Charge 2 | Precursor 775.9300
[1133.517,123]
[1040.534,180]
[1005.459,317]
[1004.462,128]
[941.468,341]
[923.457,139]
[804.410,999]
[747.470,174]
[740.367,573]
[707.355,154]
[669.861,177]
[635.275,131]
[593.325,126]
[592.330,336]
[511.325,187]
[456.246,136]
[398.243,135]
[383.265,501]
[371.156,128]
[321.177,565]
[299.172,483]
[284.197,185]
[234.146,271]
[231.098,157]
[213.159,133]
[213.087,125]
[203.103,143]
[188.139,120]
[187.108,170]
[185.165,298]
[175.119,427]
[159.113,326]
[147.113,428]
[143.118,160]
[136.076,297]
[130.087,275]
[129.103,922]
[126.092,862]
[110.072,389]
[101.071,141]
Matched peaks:
- 147.113: y1
- 234.146: y2
- 321.177: y3
- 592.330: y6
- 707.355: y7
- 804.410: y8
- 941.468: y9
- 1040.534: y10
- 383.265: b3
- 511.325: b4
- 129.103: y1-H2O
- 130.087: y1-NH3
- 923.457: y9-H2O
- 213.087: internal-PD
- 371.156: internal-PDTG
- 101.071: imm. Q
- 110.072: imm. H
Sequence: [+42.0106]-VLKQVHPDTGISSK
Certainty: 80%
Also possible: VLK[+42.0106]QVHPDTGISSK (20%)
The peaks do not settle the modification site.
Neutral mass: 1549.845 Da

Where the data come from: Organism(s): Homo sapiens. Sample details: material: peripheral blood mononuclear cells; treatment: untreated control; extract: nuclear proteins; method: Q Exactive LC-MS/MS. The peptides result from digestion with trypsin. The peptide ions were fragmented by HCD.